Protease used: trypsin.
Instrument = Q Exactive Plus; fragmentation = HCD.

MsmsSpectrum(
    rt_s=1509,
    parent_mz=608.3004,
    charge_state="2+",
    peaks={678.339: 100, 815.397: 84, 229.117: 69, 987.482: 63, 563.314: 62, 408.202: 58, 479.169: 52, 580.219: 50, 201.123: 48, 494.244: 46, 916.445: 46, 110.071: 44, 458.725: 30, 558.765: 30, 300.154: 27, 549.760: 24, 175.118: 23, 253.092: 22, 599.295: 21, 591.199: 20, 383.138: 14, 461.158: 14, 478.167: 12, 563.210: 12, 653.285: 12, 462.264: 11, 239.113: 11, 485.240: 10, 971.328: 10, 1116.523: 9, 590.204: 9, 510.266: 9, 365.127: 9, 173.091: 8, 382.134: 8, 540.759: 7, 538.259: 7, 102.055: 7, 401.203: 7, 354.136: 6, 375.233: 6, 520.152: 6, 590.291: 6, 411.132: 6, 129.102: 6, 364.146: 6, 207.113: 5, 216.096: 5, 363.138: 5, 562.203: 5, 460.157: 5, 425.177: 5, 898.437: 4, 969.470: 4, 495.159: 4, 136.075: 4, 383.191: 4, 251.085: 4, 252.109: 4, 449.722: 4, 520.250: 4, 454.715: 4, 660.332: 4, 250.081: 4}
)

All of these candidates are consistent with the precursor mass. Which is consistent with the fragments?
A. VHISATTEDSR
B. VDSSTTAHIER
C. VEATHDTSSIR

VEATHDTSSIR, option C.

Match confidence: very high
Explained peaks:
175.12: y1
375.23: y3
462.26: y4
563.31: y5
678.34: y6
815.40: y7
408.20: y7++
916.45: y8
458.73: y8++
987.48: y9
494.24: y9++
1116.52: y10
558.77: y10++
229.12: b2
300.15: b3
401.20: b4
538.26: b5
653.29: b6
660.33: y6-H2O
898.44: y8-H2O
449.72: y8-H2O++
969.47: y9-H2O
485.24: y9-H2O++
549.76: y10-H2O++
383.19: b4-H2O
520.25: b5-H2O
201.12: a2
510.27: a5
599.30: precursor-H2O++
173.09: int(AT)
239.11: int(TH)
253.09: int(HD)
354.14: int(THD)
425.18: int(ATHD)
102.06: immonium E
110.07: immonium H